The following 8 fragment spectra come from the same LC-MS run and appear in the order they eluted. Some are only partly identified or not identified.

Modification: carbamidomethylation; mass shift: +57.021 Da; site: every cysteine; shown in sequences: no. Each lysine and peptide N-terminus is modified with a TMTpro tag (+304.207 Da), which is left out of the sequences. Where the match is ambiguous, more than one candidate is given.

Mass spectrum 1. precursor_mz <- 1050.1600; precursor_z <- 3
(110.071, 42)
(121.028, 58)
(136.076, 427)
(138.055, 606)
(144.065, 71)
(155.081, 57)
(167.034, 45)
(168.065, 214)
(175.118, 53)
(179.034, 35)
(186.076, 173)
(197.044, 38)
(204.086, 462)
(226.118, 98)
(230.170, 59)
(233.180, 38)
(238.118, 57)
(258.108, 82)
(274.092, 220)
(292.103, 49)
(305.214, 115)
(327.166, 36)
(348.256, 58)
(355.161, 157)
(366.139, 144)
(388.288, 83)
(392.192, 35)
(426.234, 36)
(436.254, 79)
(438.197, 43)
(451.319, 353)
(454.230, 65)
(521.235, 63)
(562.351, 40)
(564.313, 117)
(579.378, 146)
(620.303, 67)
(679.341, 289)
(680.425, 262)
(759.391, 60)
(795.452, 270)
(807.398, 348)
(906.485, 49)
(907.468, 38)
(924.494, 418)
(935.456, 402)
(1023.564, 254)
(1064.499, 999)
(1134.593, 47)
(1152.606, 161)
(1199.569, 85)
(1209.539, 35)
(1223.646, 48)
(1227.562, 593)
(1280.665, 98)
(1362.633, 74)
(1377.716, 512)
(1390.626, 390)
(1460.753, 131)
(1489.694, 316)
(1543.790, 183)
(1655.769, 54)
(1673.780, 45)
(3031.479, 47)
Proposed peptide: MQDQQEYYVTT[+79.9663]PGAEVEDTQK
ID confidence: fairly confident
Observed mass: 3147.458 Da; Residues whose order the peaks leave open: T10-T11
Matched peaks:
m/z 451.319: y1
m/z 579.378: y2
m/z 680.425: y3
m/z 795.452: y4
m/z 924.494: y5
m/z 1023.564: y6
m/z 1152.606: y7
m/z 1223.646: y8
m/z 1280.665: y9
m/z 1377.716: y10
m/z 436.254: b1
m/z 564.313: b2
m/z 679.341: b3
m/z 807.398: b4
m/z 935.456: b5
m/z 1064.499: b6
m/z 1227.562: b7
m/z 1390.626: b8
m/z 1489.694: b9
m/z 562.351: y2-NH3
m/z 906.485: y5-H2O
m/z 907.468: y5-NH3
m/z 1134.593: y7-H2O
m/z 1460.753: y11-H3PO4
m/z 1673.780: b11-H3PO4
m/z 1199.569: a7
m/z 1362.633: a8
m/z 155.081: internal-PG
m/z 226.118: internal-PGA
m/z 258.108: internal-QE
m/z 355.161: internal-PGAE
m/z 454.230: internal-PGAEV
m/z 136.076: imm Y
m/z 305.214: whole tag

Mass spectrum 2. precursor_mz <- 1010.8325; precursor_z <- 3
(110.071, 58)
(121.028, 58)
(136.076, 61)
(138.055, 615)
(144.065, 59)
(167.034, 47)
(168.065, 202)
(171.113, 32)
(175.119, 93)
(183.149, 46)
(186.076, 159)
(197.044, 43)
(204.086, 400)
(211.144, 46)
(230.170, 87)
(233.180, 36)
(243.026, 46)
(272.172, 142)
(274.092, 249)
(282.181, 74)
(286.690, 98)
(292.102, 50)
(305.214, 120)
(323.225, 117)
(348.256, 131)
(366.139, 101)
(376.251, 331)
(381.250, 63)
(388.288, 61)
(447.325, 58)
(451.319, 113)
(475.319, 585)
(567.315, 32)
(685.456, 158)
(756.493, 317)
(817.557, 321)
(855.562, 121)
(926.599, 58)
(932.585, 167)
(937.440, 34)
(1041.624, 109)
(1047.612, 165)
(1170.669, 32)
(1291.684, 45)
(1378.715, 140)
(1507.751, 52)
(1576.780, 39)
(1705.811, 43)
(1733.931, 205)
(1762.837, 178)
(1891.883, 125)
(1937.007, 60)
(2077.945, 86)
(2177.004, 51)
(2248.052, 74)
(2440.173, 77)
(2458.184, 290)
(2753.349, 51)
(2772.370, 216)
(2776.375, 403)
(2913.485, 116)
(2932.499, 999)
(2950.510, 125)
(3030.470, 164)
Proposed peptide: AVPIAVADEGES[+79.9663]ESEDDDLKPR
ID confidence: confident
Protein match: Ubiquitin carboxyl-terminal hydrolase (Usp20, A6JU13); Location: 121-142; Observed mass: 3029.476 Da; Residues whose order the peaks leave open: P3-I4, G10-S12, E15-D16, L19-K20
Matched peaks:
m/z 175.119: y1
m/z 272.172: y2
m/z 817.557: y4
m/z 932.585: y5
m/z 1047.612: y6
m/z 1291.684: y8
m/z 1378.715: y9
m/z 1507.751: y10
m/z 376.251: b1
m/z 475.319: b2
m/z 685.456: b4
m/z 756.493: b5
m/z 855.562: b6
m/z 926.599: b7
m/z 1041.624: b8
m/z 1170.669: b9
m/z 1576.780: y11-H3PO4
m/z 1705.811: y12-H3PO4
m/z 1762.837: y13-H3PO4
m/z 1891.883: y14-H3PO4
m/z 2077.945: y16-H3PO4
m/z 2177.004: y17-H3PO4
m/z 2248.052: y18-H3PO4
m/z 2458.184: y20-H3PO4
m/z 348.256: a1
m/z 447.325: a2
m/z 3030.470: precursor
m/z 171.113: internal-AV
m/z 183.149: internal-PI-CO
m/z 211.144: internal-PI
m/z 282.181: internal-PIA
m/z 381.250: internal-VPIA
m/z 567.315: internal-PIAVAD
m/z 305.214: whole tag

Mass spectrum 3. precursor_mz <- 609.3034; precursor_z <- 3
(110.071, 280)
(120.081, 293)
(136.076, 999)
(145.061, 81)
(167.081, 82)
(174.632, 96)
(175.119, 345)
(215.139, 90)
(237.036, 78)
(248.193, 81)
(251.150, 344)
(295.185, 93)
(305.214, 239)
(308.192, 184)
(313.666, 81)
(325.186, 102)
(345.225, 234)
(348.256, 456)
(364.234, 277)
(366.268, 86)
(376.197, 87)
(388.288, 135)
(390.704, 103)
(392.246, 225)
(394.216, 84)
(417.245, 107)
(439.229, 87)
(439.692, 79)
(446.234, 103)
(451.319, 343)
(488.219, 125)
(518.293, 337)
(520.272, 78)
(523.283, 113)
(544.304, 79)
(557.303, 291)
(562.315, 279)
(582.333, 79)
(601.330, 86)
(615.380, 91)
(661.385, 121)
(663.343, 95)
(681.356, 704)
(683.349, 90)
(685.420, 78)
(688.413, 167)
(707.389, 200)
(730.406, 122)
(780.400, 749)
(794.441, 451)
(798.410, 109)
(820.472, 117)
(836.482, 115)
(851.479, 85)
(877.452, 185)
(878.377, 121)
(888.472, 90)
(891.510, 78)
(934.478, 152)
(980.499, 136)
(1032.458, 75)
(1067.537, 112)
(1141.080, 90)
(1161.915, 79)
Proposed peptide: STS[+79.9663]VSGEIYTLER
ID confidence: tentative
Close rivals: ST[+79.9663]SVSGEIYTLER [doubtful]
Protein match: Regulating synaptic membrane exocytosis protein 1 (Rims1, Q9JIR4); Location: 1321-1333; Observed mass: 1824.888 Da
Matched peaks, taking the likeliest candidate:
m/z 175.119: y1
m/z 417.245: y3
m/z 518.293: y4
m/z 681.356: y5
m/z 794.441: y6
m/z 980.499: y8
m/z 1067.537: y9
m/z 392.246: b1
m/z 1032.458: b7
m/z 663.343: y5-H2O
m/z 562.315: b3-H3PO4
m/z 661.385: b4-H3PO4
m/z 934.478: b7-H3PO4
m/z 136.076: imm Y
m/z 305.214: whole tag

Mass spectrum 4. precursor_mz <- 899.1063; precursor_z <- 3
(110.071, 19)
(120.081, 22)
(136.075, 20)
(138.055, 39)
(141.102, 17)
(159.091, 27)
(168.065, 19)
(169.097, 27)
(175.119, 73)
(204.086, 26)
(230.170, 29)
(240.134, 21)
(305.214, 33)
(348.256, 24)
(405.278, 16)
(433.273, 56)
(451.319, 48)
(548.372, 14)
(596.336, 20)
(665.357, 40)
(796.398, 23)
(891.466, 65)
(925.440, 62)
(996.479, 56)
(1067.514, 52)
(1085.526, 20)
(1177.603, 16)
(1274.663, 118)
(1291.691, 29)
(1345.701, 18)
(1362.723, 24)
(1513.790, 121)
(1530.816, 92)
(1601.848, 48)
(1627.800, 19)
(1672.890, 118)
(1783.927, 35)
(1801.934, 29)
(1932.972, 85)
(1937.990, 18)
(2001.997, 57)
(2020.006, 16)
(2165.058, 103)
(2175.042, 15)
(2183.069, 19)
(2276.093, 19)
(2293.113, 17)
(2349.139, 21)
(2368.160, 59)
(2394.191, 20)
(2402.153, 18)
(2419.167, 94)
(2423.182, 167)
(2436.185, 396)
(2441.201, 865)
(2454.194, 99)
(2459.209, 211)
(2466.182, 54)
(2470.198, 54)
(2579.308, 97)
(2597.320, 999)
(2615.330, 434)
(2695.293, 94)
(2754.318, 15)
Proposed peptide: QYS[+79.9663]MEAAPAAPFRPSQGFLSR
ID confidence: confident
Observed mass: 2694.297 Da; Residues whose order the peaks leave open: P8-A9, P11-R13, P14-S20
Matched peaks:
m/z 175.119: y1
m/z 891.466: y8
m/z 1291.691: y11
m/z 1362.723: y12
m/z 1530.816: y14
m/z 1601.848: y15
m/z 1672.890: y16
m/z 1801.934: y17
m/z 1932.972: y18
m/z 433.273: b1
m/z 596.336: b2
m/z 1177.603: y10-NH3
m/z 1274.663: y11-NH3
m/z 1345.701: y12-NH3
m/z 1513.790: y14-NH3
m/z 1783.927: y17-H2O
m/z 2001.997: y19-H3PO4
m/z 2165.058: y20-H3PO4
m/z 665.357: b3-H3PO4
m/z 796.398: b4-H3PO4
m/z 925.440: b5-H3PO4
m/z 996.479: b6-H3PO4
m/z 1067.514: b7-H3PO4
m/z 405.278: a1
m/z 2695.293: precursor
m/z 240.134: internal-AAP
m/z 120.081: imm F
m/z 136.075: imm Y
m/z 305.214: whole tag

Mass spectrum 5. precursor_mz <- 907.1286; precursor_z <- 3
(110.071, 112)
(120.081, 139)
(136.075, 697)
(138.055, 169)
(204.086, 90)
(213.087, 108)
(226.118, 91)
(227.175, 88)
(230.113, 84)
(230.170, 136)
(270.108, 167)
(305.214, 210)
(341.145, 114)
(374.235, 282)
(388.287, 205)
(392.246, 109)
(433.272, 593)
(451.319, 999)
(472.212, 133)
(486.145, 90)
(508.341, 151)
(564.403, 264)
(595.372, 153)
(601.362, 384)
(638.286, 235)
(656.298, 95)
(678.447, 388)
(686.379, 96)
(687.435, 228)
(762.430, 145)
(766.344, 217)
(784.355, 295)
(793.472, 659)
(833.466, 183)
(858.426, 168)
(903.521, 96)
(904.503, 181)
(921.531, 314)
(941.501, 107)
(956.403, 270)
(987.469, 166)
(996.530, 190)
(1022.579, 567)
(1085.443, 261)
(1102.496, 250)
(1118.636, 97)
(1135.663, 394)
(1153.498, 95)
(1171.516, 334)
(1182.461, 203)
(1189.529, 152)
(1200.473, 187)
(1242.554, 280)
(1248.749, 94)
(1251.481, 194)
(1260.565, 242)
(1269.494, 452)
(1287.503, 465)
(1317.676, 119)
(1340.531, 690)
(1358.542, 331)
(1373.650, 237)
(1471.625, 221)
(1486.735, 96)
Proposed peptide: S[+79.9663]PSQGDEDSALILTQDNLK
ID confidence: confident
Protein match: Myotubularin related protein 7 (Mtmr7, A0A8I6GGY0); Location: 617-635; Observed mass: 2718.364 Da; Residues whose order the peaks leave open: P2-S3, G5-D6
Matched peaks:
m/z 451.319: y1
m/z 564.403: y2
m/z 678.447: y3
m/z 793.472: y4
m/z 921.531: y5
m/z 1022.579: y6
m/z 1135.663: y7
m/z 1248.749: y8
m/z 472.212: b1
m/z 656.298: b3
m/z 784.355: b4
m/z 956.403: b6
m/z 1085.443: b7
m/z 1200.473: b8
m/z 1287.503: b9
m/z 1358.542: b10
m/z 1471.625: b11
m/z 903.521: y5-H2O
m/z 904.503: y5-NH3
m/z 1118.636: y7-NH3
m/z 638.286: b3-H2O
m/z 686.379: b4-H3PO4
m/z 766.344: b4-H2O
m/z 858.426: b6-H3PO4
m/z 987.469: b7-H3PO4
m/z 1102.496: b8-H3PO4
m/z 1182.461: b8-H2O
m/z 1189.529: b9-H3PO4
m/z 1269.494: b9-H2O
m/z 1260.565: b10-H3PO4
m/z 1340.531: b10-H2O
m/z 1373.650: b11-H3PO4
m/z 1486.735: b12-H3PO4
m/z 227.175: internal-LI
m/z 230.113: internal-TQ
m/z 305.214: whole tag

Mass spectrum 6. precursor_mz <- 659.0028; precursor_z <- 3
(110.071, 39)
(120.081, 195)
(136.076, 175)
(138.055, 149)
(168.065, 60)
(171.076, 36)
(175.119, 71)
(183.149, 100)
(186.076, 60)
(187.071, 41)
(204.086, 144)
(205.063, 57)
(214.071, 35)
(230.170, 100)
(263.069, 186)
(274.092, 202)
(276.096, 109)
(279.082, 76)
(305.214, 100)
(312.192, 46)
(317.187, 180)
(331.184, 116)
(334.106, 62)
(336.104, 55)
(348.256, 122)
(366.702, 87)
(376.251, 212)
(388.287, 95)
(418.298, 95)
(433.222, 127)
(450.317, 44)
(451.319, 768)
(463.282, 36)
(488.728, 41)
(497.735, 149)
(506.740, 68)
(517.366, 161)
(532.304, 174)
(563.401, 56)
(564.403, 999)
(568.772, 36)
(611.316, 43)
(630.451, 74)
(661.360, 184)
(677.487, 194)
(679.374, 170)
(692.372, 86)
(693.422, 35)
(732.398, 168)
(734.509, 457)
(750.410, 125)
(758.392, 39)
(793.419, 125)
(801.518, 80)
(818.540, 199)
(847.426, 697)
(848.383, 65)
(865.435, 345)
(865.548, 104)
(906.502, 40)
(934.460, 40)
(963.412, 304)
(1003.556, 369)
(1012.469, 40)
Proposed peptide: ASS[+79.9663]FADM[+15.9949]MGILK
ID confidence: confident
Observed mass: 1973.987 Da; Residues whose order the peaks leave open: S3-A5
Matched peaks:
m/z 451.319: y1
m/z 564.403: y2
m/z 677.487: y3
m/z 734.509: y4
m/z 865.548: y5
m/z 376.251: b1
m/z 463.282: b2
m/z 848.383: b5
m/z 963.412: b6
m/z 532.304: b3-H3PO4
m/z 679.374: b4-H3PO4
m/z 750.410: b5-H3PO4
m/z 865.435: b6-H3PO4
m/z 1012.469: b7-H3PO4
m/z 348.256: a1
m/z 187.071: internal-AD
m/z 263.069: internal-DM[+15.9949]
m/z 279.082: internal-M[+15.9949]M
m/z 334.106: internal-ADM[+15.9949]
m/z 336.104: internal-M[+15.9949]MG
m/z 120.081: imm F
m/z 305.214: whole tag

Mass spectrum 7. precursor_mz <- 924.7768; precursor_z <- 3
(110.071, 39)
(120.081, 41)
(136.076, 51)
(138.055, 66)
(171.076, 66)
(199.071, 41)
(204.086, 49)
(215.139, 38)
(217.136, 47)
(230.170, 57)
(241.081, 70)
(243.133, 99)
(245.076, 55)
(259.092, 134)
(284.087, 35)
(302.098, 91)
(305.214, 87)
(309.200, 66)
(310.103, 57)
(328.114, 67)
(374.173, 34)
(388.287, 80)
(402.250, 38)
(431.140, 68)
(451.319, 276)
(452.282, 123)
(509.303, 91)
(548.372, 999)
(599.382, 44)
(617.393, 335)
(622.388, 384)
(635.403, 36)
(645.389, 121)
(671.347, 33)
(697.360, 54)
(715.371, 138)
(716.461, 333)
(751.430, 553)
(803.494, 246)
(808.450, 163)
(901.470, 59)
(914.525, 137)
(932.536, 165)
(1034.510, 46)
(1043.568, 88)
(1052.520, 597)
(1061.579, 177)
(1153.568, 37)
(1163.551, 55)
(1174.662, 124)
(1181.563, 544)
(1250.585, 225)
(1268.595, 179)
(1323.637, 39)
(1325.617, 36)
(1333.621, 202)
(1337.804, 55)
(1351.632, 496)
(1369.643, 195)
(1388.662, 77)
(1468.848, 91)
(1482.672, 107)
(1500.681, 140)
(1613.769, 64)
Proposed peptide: FGLEGDEESTMLEESVS[+79.9663]PK
ID confidence: confident
Protein match: Talin 2 (Tln2, D3ZA84); Location: 414-432; Observed mass: 2771.309 Da; Residues whose order the peaks leave open: D6-E7, S15-V16
Matched peaks:
m/z 451.319: y1
m/z 548.372: y2
m/z 715.371: y3
m/z 901.470: y5
m/z 452.282: b1
m/z 509.303: b2
m/z 622.388: b3
m/z 751.430: b4
m/z 808.450: b5
m/z 1052.520: b7
m/z 1181.563: b8
m/z 1268.595: b9
m/z 1369.643: b10
m/z 1500.681: b11
m/z 1613.769: b12
m/z 617.393: y3-H3PO4
m/z 697.360: y3-H2O
m/z 309.200: y3-H3PO4++
m/z 716.461: y4-H3PO4
m/z 803.494: y5-H3PO4
m/z 402.250: y5-H3PO4++
m/z 932.536: y6-H3PO4
m/z 1061.579: y7-H3PO4
m/z 1174.662: y8-H3PO4
m/z 1034.510: b7-H2O
m/z 1163.551: b8-H2O
m/z 1250.585: b9-H2O
m/z 1351.632: b10-H2O
m/z 1482.672: b11-H2O
m/z 1153.568: a8
m/z 215.139: internal-LE-CO
m/z 241.081: internal-EE-H2O
m/z 243.133: internal-LE
m/z 245.076: internal-DE
m/z 259.092: internal-EE
m/z 284.087: internal-EGD-H2O
m/z 302.098: internal-EGD
m/z 374.173: internal-MLE
m/z 431.140: internal-EGDE
m/z 120.081: imm F
m/z 305.214: whole tag

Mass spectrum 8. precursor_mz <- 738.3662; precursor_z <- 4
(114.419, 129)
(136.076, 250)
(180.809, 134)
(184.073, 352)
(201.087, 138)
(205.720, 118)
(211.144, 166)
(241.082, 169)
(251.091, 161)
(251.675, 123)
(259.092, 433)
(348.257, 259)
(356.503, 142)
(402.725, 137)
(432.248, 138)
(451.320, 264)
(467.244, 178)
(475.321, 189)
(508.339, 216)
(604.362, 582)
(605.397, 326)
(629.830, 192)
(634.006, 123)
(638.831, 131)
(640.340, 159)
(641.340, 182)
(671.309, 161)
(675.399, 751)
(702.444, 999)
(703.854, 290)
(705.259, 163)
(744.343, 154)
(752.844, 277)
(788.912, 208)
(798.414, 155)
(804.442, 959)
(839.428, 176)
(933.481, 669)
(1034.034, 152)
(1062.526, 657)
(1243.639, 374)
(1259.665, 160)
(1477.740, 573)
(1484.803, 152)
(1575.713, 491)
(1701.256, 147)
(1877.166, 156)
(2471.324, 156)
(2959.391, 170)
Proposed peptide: AVEAEEELTVAYGYDHS[+79.9663]PPGK
ID confidence: confident
Protein match: Histone-lysine N-methyltransferase SETD7 (Setd7, A0A8I6A0F7); Location: 325-345; Observed mass: 2949.436 Da; Residues whose order the peaks leave open: A1-V2, L8-V10, G13-S17
Matched peaks:
m/z 451.320: y1
m/z 508.339: y2
m/z 605.397: y3
m/z 702.444: y4
m/z 671.309: y9++
m/z 752.844: y10++
m/z 1575.713: y11
m/z 475.321: b2
m/z 604.362: b3
m/z 675.399: b4
m/z 804.442: b5
m/z 933.481: b6
m/z 1062.526: b7
m/z 1243.639: y9-H3PO4
m/z 703.854: y10-H3PO4++
m/z 1477.740: y11-H3PO4
m/z 788.912: y12-H3PO4++
m/z 839.428: y13-H3PO4++
m/z 348.257: a1
m/z 201.087: internal-EA
m/z 241.082: internal-EE-H2O
m/z 259.092: internal-EE
m/z 136.076: imm Y

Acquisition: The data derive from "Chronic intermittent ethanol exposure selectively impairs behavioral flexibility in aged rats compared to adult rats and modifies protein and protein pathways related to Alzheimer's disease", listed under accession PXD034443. The sample was taken from Rattus norvegicus. Experimental condition: material: hippocampus; time: aged (70 weeks old at start); extract: phosphopeptide enrichment; tmt mix: ethanol gavage and water gavage rats; fraction: 5. The sample was digested using trypsin. Instrument: Q Exactive HF.